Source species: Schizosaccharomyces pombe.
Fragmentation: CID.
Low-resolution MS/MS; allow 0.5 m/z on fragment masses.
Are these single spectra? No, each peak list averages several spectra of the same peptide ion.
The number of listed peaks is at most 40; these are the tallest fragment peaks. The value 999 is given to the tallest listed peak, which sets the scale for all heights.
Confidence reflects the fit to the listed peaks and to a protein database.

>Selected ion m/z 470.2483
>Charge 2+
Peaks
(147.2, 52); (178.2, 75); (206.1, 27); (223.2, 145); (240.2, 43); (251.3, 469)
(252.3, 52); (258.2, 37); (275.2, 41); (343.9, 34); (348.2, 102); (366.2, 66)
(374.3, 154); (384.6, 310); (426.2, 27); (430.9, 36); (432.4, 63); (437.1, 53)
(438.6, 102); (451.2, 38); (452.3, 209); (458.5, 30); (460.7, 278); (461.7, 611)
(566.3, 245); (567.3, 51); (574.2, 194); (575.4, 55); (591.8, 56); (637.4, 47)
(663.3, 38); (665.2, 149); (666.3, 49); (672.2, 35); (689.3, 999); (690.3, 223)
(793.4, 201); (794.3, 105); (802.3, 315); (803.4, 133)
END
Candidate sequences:
1) HLDAEVQK - very high
Matched intensity: 75% | Bond coverage: 7 of 7 | Species: Schizosaccharomyces pombe | Order not fixed by the main ion series: none
Peak labels: 689.3 is y6, 461.7 is parent-H2O 2+, 251.3 is b2, 802.3 is y7, 566.3 is b5, 690.3 is y6 isotope, 793.4 is b7, 574.2 is y5, 374.3 is y3, 665.2 is b6, 223.2 is a2, 803.4 is y7 isotope, 794.3 is b7 isotope, 348.2 is b3-H2O, 366.2 is b3, 437.1 is b4, 147.2 is y1, 567.3 is b5 isotope, 666.3 is b6 isotope, 637.4 is a6, 275.2 is y2, 258.2 is y2-NH3